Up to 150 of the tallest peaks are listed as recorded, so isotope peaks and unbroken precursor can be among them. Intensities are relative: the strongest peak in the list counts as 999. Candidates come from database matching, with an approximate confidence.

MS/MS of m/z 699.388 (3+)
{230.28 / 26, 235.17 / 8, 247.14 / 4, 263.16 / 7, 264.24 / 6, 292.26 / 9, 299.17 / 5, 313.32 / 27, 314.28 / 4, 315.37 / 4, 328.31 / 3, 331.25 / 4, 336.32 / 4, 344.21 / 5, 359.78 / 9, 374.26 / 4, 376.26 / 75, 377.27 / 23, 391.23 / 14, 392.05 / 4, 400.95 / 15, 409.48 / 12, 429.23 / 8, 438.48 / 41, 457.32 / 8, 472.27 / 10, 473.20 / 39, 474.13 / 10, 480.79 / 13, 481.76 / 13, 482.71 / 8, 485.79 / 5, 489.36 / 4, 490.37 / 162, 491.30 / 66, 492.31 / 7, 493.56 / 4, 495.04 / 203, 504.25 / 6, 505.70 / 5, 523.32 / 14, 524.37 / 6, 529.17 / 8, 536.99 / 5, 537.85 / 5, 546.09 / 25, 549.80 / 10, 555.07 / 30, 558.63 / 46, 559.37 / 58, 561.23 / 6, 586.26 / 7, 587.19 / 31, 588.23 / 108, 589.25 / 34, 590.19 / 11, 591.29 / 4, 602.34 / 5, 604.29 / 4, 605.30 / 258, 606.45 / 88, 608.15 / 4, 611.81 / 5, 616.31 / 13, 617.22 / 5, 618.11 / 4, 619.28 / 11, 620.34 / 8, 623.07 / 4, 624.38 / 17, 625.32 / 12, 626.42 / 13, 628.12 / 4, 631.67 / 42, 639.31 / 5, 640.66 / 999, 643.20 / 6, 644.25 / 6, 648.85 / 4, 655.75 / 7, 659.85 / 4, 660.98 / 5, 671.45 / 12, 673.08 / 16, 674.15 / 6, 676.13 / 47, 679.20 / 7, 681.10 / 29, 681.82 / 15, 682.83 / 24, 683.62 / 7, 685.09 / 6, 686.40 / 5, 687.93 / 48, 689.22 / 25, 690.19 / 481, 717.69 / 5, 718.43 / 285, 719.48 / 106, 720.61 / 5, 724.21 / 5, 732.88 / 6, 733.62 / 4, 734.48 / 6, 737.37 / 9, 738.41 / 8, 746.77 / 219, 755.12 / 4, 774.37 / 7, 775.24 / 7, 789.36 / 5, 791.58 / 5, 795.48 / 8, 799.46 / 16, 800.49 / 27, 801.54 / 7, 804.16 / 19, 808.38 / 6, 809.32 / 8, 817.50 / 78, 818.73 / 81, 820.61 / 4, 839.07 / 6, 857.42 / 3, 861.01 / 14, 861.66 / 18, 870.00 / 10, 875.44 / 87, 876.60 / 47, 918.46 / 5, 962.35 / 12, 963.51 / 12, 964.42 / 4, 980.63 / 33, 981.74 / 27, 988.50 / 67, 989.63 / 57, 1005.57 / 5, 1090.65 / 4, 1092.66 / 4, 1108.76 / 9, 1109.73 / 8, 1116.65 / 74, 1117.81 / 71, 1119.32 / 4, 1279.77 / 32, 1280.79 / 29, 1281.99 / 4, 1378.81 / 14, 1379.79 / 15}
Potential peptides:
1) (tmt)-GGLMTEGIQYVIDNK(tmt): 99%
Mods: a TMT 6/10/11-plex tag on the N-terminus and a TMT 6/10/11-plex tag on K15
Formula: C87[13C]8H156N20[15N]2O28S
Bond coverage: 8 of 14
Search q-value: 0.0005
Protein: Cysteine proteinase 3 (PAPYR_4422, A0ABQ8UKC4)
Organism: Paratrimastix pyriformis
Measured neutral mass: 2095.142 Da
Cleavage: one end was not made by the enzyme
Order taken from the database: G1-G7
What each peak is:
* 376.26 = y1 +K(tmt)
* 490.37 = y2 +N
* 605.30 = y3 +D
* 718.43 = y4 +I
* 817.50 = y5 +V
* 980.63 = y6 +Y
* 555.07 = y7^2 +Q
* 875.44 = b7
* 988.50 = b8 +I
* 495.04 = b8^2
* 1116.65 = b9 +Q
* 1279.77 = b10 +Y
* 640.66 = b10^2
* 690.19 = b11^2 +V
* 746.77 = b12^2 +I
* 473.20 = y2-17
* 681.10 = b11-18^2
* 588.23 = b4 or y3-17
* 377.27 = y1 isotope
* 474.13 = y2-17 isotope
* 491.30 = y2 isotope
* 606.45 = y3 isotope
* 719.48 = y4 isotope
* 876.60 = b7 isotope
* 1280.79 = b10 isotope

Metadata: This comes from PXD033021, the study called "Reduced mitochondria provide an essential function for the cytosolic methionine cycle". The analysed material came from Paratrimastix pyriformis. Protease used: trypsin. Mass spectrometer Orbitrap Fusion, fragmentation CID. Fragment masses are of low resolution, good to about 0.5 m/z.